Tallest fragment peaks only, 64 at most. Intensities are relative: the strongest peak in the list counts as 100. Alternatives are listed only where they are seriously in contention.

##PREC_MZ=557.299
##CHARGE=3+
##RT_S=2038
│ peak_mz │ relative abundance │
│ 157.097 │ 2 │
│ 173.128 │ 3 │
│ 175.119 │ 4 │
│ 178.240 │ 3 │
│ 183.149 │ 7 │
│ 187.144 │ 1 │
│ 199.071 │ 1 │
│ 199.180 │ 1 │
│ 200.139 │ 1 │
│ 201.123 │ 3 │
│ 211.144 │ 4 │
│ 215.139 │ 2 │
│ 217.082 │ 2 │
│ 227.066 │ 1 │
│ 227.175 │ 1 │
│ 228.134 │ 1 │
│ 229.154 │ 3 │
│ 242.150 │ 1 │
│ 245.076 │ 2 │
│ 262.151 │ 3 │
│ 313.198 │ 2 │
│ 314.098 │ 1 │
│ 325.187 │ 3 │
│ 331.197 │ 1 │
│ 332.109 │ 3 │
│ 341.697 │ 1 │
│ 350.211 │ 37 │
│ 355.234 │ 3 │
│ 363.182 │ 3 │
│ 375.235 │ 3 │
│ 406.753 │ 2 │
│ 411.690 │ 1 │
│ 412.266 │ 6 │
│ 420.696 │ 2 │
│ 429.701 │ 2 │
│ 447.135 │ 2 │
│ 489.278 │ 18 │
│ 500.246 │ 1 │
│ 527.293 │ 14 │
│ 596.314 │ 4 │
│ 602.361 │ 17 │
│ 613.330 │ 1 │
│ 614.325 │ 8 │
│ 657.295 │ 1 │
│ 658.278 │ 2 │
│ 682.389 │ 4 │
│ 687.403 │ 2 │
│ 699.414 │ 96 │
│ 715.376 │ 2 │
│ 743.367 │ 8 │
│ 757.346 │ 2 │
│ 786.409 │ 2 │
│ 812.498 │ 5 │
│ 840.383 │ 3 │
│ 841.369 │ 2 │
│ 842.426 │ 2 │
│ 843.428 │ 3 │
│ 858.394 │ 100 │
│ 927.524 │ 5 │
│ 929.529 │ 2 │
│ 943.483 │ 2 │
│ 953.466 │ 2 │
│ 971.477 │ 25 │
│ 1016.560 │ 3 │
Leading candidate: RGVVDSEDIPLNLSR (0.50); else RGVVDSEDLPLNISR (0.50)
I/L variants: identical fragment masses.
Fragment ions for the first candidate: int(GV) 157.097; int(LS-CO) 173.128; y1 175.119; int(IP-CO) 183.149; int(SE-H2O) 199.071; int(LN-CO) 200.139; int(LS) 201.123; int(IP) 211.144; int(SE) 217.082; int(ED-H2O) 227.066; int(LN) 228.134; int(ED) 245.076; y2 262.151; b3 313.198; int(DSE-H2O) 314.098; int(PLN) 325.187; int(DSE) 332.109; y6-NH3^2 341.697; y6^2 350.211; b7-H2O^2 363.182; y3 375.235; y7^2 406.753; b4 412.266; b8-H2O^2 420.696; b8^2 429.701; int(DSED) 447.135; y4 489.278; b5 527.293; b6-H2O 596.314; y5 602.361; b6 614.325; y6-NH3 682.389; y6 699.414; a7 715.376; b7 743.367; y7 812.498; b8-H2O 840.383; b8-NH3 841.369; b8 858.394; y8 927.524; a9 943.483; b9-H2O 953.466; b9 971.477

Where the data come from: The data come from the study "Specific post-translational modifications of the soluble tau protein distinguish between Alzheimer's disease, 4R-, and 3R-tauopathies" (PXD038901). Sample: Homo sapiens. Sample details: material: post mortem brain cortex. The sample was digested using trypsin. Instrument: Orbitrap Fusion Lumos, HCD.